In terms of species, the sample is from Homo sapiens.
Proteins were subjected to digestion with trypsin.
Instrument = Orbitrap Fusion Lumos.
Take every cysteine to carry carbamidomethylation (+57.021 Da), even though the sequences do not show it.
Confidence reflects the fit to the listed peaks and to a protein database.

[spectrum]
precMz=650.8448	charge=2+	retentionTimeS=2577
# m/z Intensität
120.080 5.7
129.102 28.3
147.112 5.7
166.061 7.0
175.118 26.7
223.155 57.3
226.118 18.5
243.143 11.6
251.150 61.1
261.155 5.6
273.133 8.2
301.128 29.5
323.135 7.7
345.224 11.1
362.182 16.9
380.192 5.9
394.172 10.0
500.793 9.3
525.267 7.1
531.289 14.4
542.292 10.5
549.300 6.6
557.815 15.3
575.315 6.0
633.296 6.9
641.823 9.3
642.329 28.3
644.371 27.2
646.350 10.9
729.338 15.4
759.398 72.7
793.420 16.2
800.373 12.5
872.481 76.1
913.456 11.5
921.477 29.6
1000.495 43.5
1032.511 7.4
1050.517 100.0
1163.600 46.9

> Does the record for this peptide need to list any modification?
None.

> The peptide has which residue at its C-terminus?
Arginine [R].

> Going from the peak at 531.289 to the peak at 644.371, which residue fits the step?
Measured gap 113.082 versus residue mass 113.084: a match to leucine or isoleucine (L/I).

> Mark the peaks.
175.12 y1, 531.29 y4, 644.37 y5, 759.40 y6, 872.48 y7, 500.79 y8^2, 557.82 y9^2, 542.29 b5, 549.30 y9-NH3^2, 525.27 b5-NH3, 642.33 p-NH3^2

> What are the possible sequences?
ADNKLDINLER (prob. 99%)
Probable second peptide in the scan: HLEQFATEGLR, charge 2, m/z 650.83; its peaks: 251.15 b2, 345.22 y3, 380.19 b3, 575.32 y5, 646.35 y6, 793.42 y7, 921.48 y8, 1050.52 y9, 1163.60 y10